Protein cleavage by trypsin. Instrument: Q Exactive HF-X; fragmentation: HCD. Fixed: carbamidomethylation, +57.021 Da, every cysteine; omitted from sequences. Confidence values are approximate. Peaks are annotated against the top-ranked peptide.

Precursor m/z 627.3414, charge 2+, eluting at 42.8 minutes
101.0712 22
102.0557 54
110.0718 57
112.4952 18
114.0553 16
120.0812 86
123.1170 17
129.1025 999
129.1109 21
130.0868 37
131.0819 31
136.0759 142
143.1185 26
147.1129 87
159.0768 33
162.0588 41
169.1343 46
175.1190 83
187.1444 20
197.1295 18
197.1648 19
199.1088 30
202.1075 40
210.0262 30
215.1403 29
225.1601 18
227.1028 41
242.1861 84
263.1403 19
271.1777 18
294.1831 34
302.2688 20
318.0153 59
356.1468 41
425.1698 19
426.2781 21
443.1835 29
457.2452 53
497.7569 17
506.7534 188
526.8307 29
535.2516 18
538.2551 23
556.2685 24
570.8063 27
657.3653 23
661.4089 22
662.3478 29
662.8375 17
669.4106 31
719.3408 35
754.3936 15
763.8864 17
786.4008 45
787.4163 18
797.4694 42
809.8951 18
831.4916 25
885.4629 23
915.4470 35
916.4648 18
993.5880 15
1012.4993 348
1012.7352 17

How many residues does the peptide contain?
Residue count: 10.

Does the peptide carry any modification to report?
Modifications to report: none.

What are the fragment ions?
147.1129: y1
294.1831: y2
457.2452: y3
657.3653: y5
786.4008: y6
915.4470: y7
1012.4993: y8
506.7534: y8^2+
570.8063: y9^2+
242.1861: b2
129.1025: y1-H2O
130.0868: y1-NH3
225.1601: b2-NH3
356.1468: internal PEE
102.0557: immonium E
120.0812: immonium F
136.0759: immonium Y

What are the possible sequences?
LKPEESIYFK [high]

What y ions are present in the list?
y1, y2, y3, y5, y6, y7, y8 and y9.

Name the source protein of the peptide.
Glucose-6-phosphate 1-dehydrogenase (G6PDH, D7FLD0), residues 406 to 415.